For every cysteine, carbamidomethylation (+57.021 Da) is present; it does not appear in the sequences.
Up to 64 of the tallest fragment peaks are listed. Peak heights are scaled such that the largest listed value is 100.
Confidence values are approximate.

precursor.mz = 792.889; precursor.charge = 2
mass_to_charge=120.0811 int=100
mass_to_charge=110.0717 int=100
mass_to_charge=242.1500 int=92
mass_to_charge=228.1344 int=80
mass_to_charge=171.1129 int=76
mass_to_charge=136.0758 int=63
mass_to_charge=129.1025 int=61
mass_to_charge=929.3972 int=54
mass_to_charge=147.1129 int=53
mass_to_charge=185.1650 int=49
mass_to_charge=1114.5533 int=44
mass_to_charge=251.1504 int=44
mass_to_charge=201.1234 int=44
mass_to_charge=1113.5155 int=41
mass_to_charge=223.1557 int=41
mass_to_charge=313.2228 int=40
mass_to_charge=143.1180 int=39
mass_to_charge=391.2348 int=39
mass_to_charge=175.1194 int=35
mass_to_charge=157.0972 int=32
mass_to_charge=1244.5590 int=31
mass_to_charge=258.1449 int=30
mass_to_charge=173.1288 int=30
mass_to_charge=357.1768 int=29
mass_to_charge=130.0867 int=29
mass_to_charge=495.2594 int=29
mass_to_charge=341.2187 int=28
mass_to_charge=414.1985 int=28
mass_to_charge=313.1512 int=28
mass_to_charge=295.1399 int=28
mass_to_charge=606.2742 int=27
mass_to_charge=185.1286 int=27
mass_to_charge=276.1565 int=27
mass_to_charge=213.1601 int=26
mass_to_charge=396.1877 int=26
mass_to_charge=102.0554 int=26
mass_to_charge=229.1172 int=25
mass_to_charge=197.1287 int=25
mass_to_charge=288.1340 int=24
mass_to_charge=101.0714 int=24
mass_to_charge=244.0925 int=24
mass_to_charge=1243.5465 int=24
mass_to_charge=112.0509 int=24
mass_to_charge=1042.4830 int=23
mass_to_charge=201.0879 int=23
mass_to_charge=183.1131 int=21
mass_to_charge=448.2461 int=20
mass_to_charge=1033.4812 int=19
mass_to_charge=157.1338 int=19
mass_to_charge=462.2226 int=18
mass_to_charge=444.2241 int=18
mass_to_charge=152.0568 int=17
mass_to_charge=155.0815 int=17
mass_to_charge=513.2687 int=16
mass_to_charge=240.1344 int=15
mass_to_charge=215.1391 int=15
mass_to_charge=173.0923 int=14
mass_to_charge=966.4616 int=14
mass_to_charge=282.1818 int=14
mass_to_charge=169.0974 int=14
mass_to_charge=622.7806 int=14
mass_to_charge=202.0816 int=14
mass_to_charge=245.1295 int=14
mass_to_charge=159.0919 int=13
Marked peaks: 102.0554 E immonium, 110.0717 H immonium, 129.1025 a2, 130.0867 y1-17, 147.1129 y1, 157.0972 b2, 202.0816 int. GSG, 228.1344 b3, 242.1500 int. GAL, 244.0925 int. GEG, 258.1449 y2-18, 276.1565 y2, 313.2228 a4, 341.2187 b4, 462.2226 y4, 606.2742 y6, 622.7806 y12(2+), 929.3972 y9, 1042.4830 y10, 1113.5155 y11, 1244.5590 y12
Top hit: VGALMALHGEGSGEEK
Certainty: 99%
Modified residues: none; Chemical formula: C66H109N19O24S; Explained intensity: 40%; Cleavages seen: 10 of 15; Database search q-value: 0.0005; Cleavage: one end was not made by the enzyme

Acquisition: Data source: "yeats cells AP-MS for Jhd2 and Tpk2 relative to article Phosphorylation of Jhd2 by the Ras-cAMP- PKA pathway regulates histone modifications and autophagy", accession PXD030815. Taxon: Saccharomyces cerevisiae. Experimental condition: material: affinity-purified protein complexes from cell lysate; medium: YPD rich medium; time: grown to OD600 1.0; extract: anti-FLAG or IgG bead affinity purification, on-bead trypsin digest. Digest: trypsin. Precursors were fragmented using HCD; instrument: Q Exactive HF.